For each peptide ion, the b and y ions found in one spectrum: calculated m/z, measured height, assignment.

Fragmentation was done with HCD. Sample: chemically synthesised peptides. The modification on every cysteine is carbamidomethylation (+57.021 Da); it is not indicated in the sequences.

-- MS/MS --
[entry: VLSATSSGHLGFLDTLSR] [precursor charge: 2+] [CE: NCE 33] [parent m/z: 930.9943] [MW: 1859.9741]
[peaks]
175.12 18 "y1", 213.16 25 "b2", 262.15 10 "y2", 300.19 16 "b3", 371.23 2 "b4", 476.28 57 "y4", 579.82 9 "y10(2+)", 591.31 17 "y5"
651.84 7 "y12(2+)", 695.36 16 "y13(2+)", 703.36 3 "b8", 704.39 20 "y6", 745.88 19 "y14(2+)", 781.40 16 "y15(2+)", 824.92 43 "y16(2+)", 840.42 24 "b9"
851.46 14 "y7", 881.46 17 "y17(2+)", 908.48 100 "y8", 953.51 16 "b10", 1010.53 8 "b11", 1021.57 57 "y9", 1157.59 8 "b12", 1158.63 25 "y10"
1215.65 35 "y11", 1302.68 30 "y12", 1389.71 32 "y13", 1490.76 16 "y14", 1648.83 9 "y16"

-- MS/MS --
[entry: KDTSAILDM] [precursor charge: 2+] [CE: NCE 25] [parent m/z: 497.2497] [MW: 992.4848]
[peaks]
150.06 58 "y1", 244.13 3 "b2", 265.09 100 "y2", 345.18 3 "b3", 365.21 7 "b7(2+)", 378.17 19 "y3", 422.72 5 "b8(2+)", 432.21 3 "b4"
491.25 5 "y4", 503.25 20 "b5", 616.33 76 "b6", 729.41 87 "b7", 844.44 66 "b8"

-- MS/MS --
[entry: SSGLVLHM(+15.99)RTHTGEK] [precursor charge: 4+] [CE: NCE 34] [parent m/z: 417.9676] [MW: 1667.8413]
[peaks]
147.11 92 "y1", 175.07 41 "b2", 276.16 6 "y2", 286.15 6 "y5(2+)", 333.18 34 "y3", 333.18 34 "b9(3+)", 345.18 10 "b4", 371.51 8 "y9(3+)"
409.21 21 "y10(3+)", 414.72 8 "y7(2+)", 434.22 50 "y4", 442.23 32 "y11(3+)", 488.24 30 "y8(2+)", 498.93 10 "y13(3+)", 499.27 20 "b9(2+)", 508.25 29 "b14(3+)"
527.94 7 "y14(3+)", 556.77 83 "y9(2+)", 571.28 18 "y5", 613.31 100 "y10(2+)", 662.84 72 "y11(2+)", 672.33 6 "y6", 719.39 9 "y12(2+)", 828.43 16 "y7"
975.47 10 "y8"

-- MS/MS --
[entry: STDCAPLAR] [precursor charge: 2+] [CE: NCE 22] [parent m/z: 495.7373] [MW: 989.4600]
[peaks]
175.12 5 "y1", 189.09 39 "b2", 246.16 6 "y2", 304.11 14 "b3", 344.18 6 "y6(2+)", 359.24 2 "y3", 401.70 38 "y7(2+)", 452.22 16 "y8(2+)"
456.29 100 "y4", 464.14 10 "b4", 527.33 50 "y5", 535.18 20 "b5", 632.23 1 "b6", 687.36 43 "y6", 745.32 2 "b7", 802.39 85 "y7"
816.36 2 "b8", 903.44 1 "y8"

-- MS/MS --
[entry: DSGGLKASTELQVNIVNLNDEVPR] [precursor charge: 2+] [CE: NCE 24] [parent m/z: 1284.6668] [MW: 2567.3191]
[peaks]
272.17 60 "y2", 317.11 10 "b4", 371.24 23 "y3", 430.19 21 "b5", 500.28 70 "y4", 558.29 15 "b6", 615.31 13 "y5", 629.33 36 "b7"
716.36 11 "b8", 729.35 29 "y6", 817.41 11 "b9", 842.44 24 "y7", 946.45 26 "b10", 956.48 58 "y8", 1055.55 36 "y9", 1059.53 36 "b11"
1070.07 16 "y19(2+)", 1168.63 7 "y10", 1187.59 26 "b12", 1227.15 100 "y23(2+)", 1282.68 70 "y11", 1381.74 30 "y12", 1400.70 10 "b14", 1509.80 25 "y13"
1513.79 25 "b15", 1612.85 27 "b16", 1622.89 15 "y14", 1940.01 10 "y17"